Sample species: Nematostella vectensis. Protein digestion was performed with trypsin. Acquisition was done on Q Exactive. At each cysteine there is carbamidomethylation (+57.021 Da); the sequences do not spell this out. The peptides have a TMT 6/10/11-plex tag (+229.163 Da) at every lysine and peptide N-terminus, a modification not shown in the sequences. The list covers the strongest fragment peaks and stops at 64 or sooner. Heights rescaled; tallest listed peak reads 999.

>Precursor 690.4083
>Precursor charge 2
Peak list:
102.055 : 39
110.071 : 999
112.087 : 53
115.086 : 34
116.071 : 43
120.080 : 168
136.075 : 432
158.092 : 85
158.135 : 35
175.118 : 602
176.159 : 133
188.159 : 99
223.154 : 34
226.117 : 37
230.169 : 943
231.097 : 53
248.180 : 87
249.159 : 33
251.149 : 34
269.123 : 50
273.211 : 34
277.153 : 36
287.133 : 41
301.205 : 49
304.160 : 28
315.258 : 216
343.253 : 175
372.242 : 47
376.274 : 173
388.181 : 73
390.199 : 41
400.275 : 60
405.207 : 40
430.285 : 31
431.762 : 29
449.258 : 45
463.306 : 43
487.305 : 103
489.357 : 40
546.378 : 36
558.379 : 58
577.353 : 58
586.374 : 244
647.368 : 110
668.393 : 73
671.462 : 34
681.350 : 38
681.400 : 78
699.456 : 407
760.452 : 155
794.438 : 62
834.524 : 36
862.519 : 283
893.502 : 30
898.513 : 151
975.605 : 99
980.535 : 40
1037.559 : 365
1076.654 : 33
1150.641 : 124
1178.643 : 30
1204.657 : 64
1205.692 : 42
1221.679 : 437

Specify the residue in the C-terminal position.
Arginine, symbol R.

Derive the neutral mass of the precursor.
Mass (neutral) 1378.802 Da, computed as (m/z − 1.00728) × 2.

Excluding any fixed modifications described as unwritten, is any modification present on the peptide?
No, none.

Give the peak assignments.
y1+ 175.118, y2+ 304.160, y3+ 405.207, y5+ 681.350, y6+ 794.438, y7+ 893.502, y8+ 980.535, y9+ 1037.559, b1+ 343.253, b2+ 400.275, b3+ 487.305, b4+ 586.374, b5+ 699.456, b6+ 862.519, b7+ 975.605, b8+ 1076.654, b9+ 1205.692, y1-NH3+ 158.092, y2-NH3+ 287.133, y3-NH3+ 388.181, a1+ 315.258, a4+ 558.379, a5+ 671.462, a6+ 834.524, p-H2O++ 681.400, int TE 231.097, int IY-CO 249.159, int IY 277.153, imm(E) 102.055, imm(R-NH3) 112.087, imm(Y) 136.075, tag ion 230.169

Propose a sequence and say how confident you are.
IGSVIYLTER, firm

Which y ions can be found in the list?
y1, y2, y3, y5, y6, y7, y8 and y9.

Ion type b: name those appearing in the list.
b1, b2, b3, b4, b5, b6, b7, b8 and b9.